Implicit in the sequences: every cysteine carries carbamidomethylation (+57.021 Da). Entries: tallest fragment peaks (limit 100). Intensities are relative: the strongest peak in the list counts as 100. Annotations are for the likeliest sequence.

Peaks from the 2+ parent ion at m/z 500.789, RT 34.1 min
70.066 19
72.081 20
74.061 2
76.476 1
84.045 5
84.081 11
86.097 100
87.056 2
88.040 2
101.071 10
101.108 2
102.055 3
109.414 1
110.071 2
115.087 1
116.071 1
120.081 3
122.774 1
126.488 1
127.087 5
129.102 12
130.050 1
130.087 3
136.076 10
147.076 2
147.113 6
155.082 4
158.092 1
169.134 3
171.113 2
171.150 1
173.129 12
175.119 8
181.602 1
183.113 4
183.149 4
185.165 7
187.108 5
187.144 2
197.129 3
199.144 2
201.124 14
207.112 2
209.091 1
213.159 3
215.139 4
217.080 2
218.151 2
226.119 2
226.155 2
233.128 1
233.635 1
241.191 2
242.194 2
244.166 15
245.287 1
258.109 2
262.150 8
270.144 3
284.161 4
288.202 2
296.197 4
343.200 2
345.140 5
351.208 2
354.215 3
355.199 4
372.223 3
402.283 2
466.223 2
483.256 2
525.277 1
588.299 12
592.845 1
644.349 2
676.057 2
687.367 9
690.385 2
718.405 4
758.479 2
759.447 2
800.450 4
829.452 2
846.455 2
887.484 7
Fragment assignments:
* 70.07 = P immonium
* 72.08 = V immonium
* 84.05 = E-H2O immonium
* 84.08 = K-NH3 immonium
* 86.10 = L/I immonium
* 101.07 = Q immonium
* 101.11 = K immonium
* 102.06 = E immonium
* 129.10 = y1-H2O
* 130.09 = y1-NH3
* 147.11 = y1
* 173.13 = a2
* 183.11 = b2-H2O
* 185.17 = LV-CO internal
* 187.11 = VS internal
* 201.12 = b2
* 213.16 = LV internal
* 217.08 = SE internal
* 226.12 = QP internal
* 226.16 = y2-H2O
* 244.17 = y2
* 258.11 = EQ internal
* 296.20 = b3-H2O
* 345.14 = SEQ internal
* 354.22 = y3-H2O
* 355.20 = y3-NH3
* 372.22 = y3
* 483.26 = y4-H2O
* 588.30 = y5
* 687.37 = y6
* 800.45 = y7
* 887.48 = y8
Leading candidate: ISLVSEQPK, probability 99%
Explained intensity: 71% | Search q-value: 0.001 | Observed mass: 999.563 Da | Residues whose order the peaks leave open: S5-E6

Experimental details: Proteolysis: trypsin. Fragment spectra were generated by HCD and measured on Q Exactive.